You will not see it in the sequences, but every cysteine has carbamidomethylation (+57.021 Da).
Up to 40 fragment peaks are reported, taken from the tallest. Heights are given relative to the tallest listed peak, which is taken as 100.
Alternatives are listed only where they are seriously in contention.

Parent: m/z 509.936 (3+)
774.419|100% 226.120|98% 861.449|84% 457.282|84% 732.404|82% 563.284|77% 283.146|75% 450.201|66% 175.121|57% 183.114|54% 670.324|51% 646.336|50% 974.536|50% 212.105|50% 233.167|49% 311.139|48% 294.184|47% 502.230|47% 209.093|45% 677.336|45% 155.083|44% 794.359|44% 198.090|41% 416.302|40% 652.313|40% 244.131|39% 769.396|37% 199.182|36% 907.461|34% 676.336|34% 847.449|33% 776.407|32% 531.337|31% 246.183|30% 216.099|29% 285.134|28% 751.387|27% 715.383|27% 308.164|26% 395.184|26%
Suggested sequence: DKYFLESNDKIR
Match confidence: 99%
Matched intensity: 27%
Backbone bonds with an ion: 6 of 11
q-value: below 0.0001
Observed mass: 1526.786 Da
Explained peaks: {"175.121": "y1", "226.120": "b2-H2O", "244.131": "b2", "416.302": "y3", "677.336": "b11++", "715.383": "y6-NH3", "732.404": "y6", "861.449": "y7", "974.536": "y8"}

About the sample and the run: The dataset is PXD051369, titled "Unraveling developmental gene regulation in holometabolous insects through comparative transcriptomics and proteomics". The sample is from Bombyx mori. Recorded for this sample: material: whole animal; time: egg, freshly laid (white); stage: egg. The proteins underwent trypsin digestion. For these measurements the instrument was Orbitrap Exploris 480 and fragmentation was done by HCD.